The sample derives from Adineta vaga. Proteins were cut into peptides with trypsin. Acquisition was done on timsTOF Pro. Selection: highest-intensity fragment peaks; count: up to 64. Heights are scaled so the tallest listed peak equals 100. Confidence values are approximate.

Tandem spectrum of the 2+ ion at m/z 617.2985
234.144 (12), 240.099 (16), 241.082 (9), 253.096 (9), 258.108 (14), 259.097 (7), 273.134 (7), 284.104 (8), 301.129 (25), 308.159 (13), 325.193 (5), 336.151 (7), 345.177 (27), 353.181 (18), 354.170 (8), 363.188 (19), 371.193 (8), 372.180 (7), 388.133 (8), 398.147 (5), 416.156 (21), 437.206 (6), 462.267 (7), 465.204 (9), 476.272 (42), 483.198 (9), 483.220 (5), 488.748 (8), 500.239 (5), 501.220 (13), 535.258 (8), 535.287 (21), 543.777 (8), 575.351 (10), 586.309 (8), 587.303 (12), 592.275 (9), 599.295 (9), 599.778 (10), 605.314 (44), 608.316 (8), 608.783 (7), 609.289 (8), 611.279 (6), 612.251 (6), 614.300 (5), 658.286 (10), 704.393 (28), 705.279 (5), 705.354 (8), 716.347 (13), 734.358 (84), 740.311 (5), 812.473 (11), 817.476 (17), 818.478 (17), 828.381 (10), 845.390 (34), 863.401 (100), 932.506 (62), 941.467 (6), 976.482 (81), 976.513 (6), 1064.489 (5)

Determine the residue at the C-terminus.
Residue: lysine (K).

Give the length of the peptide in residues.
Number of residues: 10.

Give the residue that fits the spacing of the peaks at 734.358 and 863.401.
The step is 129.043; glutamate (E) has residue mass 129.043 and matches it.

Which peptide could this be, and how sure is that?
EQLEEELESK
How sure: confident, 99%

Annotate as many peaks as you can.
y2 = 234.14, b2-H2O = 240.10, b2-NH3 = 241.08, b2 = 258.11, y3-H2O = 345.18, b3-H2O = 353.18, b3-NH3 = 354.17, y3 = 363.19, b3 = 371.19, int(LEE) = 372.18, int(EEE) = 388.13, y4 = 476.27, y8 2+ = 488.75, b4 = 500.24, int(LEEE) = 501.22, y5-H2O = 587.30, y5 = 605.31, precursor-NH3 2+ = 608.78, precursor-NH3 2+ isotope = 609.29, b5-NH3 = 612.25, y6-H2O = 716.35, y6 = 734.36, b6-H2O = 740.31, y7-H2O = 845.39, y7 = 863.40, y8 = 976.48
Probably co-isolated: YHDIEISSIR [z=2] - b2 = 301.13, b3 = 416.16, y4 = 462.27, y5 = 575.35, b5 = 658.29, y6 = 704.39, y7 = 817.48, y8 = 932.51